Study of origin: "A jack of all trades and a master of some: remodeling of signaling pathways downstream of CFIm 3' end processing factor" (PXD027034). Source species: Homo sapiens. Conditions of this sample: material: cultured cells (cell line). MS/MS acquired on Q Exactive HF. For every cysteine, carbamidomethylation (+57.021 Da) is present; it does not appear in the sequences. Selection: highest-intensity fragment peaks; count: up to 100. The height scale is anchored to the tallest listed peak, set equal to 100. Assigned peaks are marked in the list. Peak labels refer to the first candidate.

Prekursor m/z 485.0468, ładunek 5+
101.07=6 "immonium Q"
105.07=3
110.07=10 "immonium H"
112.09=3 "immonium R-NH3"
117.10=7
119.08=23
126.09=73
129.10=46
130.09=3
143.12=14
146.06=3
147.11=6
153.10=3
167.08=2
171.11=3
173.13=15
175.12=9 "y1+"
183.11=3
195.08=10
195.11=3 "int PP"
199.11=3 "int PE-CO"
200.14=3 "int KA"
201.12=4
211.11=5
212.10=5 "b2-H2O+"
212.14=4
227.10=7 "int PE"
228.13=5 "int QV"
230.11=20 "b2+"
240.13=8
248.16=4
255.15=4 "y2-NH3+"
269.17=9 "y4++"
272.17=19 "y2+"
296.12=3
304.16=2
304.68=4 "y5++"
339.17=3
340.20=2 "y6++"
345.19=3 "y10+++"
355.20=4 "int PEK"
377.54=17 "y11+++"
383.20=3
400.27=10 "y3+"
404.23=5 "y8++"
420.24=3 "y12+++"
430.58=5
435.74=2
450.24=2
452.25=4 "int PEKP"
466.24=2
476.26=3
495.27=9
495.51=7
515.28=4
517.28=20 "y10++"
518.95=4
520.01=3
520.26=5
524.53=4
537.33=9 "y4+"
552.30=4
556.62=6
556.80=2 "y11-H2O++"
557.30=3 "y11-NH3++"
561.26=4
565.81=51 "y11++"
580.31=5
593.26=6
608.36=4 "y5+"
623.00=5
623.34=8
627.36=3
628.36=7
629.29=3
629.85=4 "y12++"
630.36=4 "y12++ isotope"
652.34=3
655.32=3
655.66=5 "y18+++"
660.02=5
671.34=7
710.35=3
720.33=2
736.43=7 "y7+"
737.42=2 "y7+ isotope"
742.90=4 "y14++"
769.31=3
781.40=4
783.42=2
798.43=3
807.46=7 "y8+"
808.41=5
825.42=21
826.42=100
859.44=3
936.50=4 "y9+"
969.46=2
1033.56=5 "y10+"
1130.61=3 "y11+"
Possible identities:
  TQVQKANS[Phospho]PEKPPEAGAAHKPR (confidence 98%)
Chemical formula: C100H166N33O35P | Calculated mass: 2420.1962 Da | Mass error: +0.6 ppm | Cleavages seen: 15 of 21 | Protein: Leucine-rich repeat and WD repeat-containing protein 1 (LRWD1, Q9UFC0) | Residues: 205-226 | Measured neutral mass: 2420.198 Da